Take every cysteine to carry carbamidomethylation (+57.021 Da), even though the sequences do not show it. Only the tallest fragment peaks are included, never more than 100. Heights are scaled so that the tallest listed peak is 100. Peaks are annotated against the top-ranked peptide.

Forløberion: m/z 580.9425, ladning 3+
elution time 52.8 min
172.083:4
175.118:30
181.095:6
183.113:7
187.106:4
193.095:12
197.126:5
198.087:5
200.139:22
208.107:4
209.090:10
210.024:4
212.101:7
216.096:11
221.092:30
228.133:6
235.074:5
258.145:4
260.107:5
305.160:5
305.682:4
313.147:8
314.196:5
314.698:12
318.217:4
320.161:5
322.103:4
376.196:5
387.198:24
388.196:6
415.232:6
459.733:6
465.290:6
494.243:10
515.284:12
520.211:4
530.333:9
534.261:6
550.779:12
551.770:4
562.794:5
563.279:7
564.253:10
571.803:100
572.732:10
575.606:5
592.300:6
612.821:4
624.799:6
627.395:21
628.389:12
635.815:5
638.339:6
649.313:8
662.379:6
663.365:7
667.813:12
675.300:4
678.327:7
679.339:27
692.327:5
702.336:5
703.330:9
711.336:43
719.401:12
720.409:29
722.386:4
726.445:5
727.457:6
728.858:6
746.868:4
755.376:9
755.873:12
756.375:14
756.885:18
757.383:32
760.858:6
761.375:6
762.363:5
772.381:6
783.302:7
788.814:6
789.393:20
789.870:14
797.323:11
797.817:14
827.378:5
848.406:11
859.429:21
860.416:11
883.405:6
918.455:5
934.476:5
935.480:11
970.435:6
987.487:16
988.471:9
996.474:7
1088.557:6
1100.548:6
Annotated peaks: y1 (175.118), a2 (193.095), b2 (221.092), b3 (320.161), internal SSM[Oxidation] (322.103), y3 (387.198), y8++ (494.243), y4 (515.284), y9++ (550.779), y11++ (667.813), y12-CH4SO++ (679.339), y12-H2O++ (702.336), y12++ (711.336), y6-NH3 (755.376), y14-CH4SO++ (757.383), y13++ (760.858), y6 (772.381), y14++ (789.393), y7 (859.429), y8 (987.487), y9 (1100.548)
Suggested sequence: YGVSSM[Oxidation]IQSQEKPDR (confident)
Modifications: oxidation on M6 | Formula: C72H117N21O27S | Calculated monoisotopic mass: 1739.8148 Da | Share of listed intensity explained: 33% | Bonds covered: 11 of 14 | Measured neutral mass: 1739.806 Da

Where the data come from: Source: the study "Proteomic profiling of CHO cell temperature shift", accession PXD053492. The sample under study is from Cricetulus griseus. Sample conditions: strain: CHO-K1 (monoclonal antibody producing); material: cells; medium: SFM-II; treatment: 37 °C (no shift). The digesting enzyme was trypsin. Instrument used: Orbitrap Eclipse. Fragmentation used: HCD.